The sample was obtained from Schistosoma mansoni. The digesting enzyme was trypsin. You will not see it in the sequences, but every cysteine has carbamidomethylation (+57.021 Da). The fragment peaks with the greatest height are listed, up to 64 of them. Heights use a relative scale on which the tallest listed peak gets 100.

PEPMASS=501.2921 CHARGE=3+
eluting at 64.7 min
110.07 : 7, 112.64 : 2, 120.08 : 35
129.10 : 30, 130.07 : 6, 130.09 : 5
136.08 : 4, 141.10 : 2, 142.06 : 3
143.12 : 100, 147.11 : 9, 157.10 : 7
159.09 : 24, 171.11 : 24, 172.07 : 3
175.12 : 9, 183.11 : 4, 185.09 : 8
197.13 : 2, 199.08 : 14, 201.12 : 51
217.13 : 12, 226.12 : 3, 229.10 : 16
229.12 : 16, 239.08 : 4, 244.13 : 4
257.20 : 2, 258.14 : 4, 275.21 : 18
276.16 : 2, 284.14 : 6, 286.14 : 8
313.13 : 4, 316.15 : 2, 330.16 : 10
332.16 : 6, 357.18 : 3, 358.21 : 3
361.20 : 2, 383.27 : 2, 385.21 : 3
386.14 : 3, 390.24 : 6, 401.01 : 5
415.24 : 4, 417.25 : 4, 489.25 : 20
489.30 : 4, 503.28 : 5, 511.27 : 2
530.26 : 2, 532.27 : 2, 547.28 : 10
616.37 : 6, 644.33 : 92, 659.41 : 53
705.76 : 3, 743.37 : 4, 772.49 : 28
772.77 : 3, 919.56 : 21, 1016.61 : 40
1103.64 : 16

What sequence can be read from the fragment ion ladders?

In neutral form, the 3+ precursor at m/z 501.2921 has a mass of 1500.854 Da.

Series: y; read from: C-terminus; start: water plus a proton (19.018):
y1 147.11: +128.09 = K
y2 275.21: +128.10 = K
y3 390.24: +115.03 = D
y4 489.30: +99.06 = V
y6 659.41: +170.11 = possibly A + V, or G + L/I (order not shown)
y7 772.49: +113.08 = L/I
y8 919.56: +147.07 = F
y9 1016.61: +97.05 = P
y10 1103.64: +87.03 = S
The last y ion falls 398.22 short of MH+, which corresponds to residues not identified by this step

Reading from the N-terminal end, the b series starts at a proton (1.007):
b2 171.11: +170.10 = possibly A + V, or G + L/I (order not shown)
b3 286.14: +115.03 = D

Given the precursor mass, the b ion at 286.14 and the y ion at 1103.64 break bonds that are 113.09 apart: L/I

These singly charged ions give only part of the sequence: <170.10>DLSPFL<170.11>VDKK. Read L as L or I.

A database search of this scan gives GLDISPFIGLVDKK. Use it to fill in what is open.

GL weighs 170.106, for the gap of 170.10.
GL weighs 170.106, for the gap of 170.11.
Total: 1500.855 Da calculated, 1500.854 Da from the precursor.

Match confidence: 99%
Peak identities:
m/z 147.11: y1
m/z 275.21: y2
m/z 390.24: y3
m/z 489.30: y4
m/z 659.41: y6
m/z 772.49: y7
m/z 919.56: y8
m/z 1016.61: y9
m/z 1103.64: y10
m/z 171.11: b2
m/z 286.14: b3
m/z 129.10: y1-H2O
m/z 130.09: y1-NH3
m/z 257.20: y2-H2O
m/z 143.12: a2
m/z 258.14: a3
m/z 157.10: int. SP-CO
m/z 183.11: int. IS-H2O
m/z 185.09: int. SP
m/z 201.12: int. IS
m/z 229.12: int. LD
m/z 244.13: int. DK
m/z 316.15: int. DIS
m/z 332.16: int. SPF
m/z 358.21: int. PFI
m/z 383.27: int. IGLV
m/z 385.21: int. GLVD
m/z 415.24: int. PFIG
m/z 120.08: imm F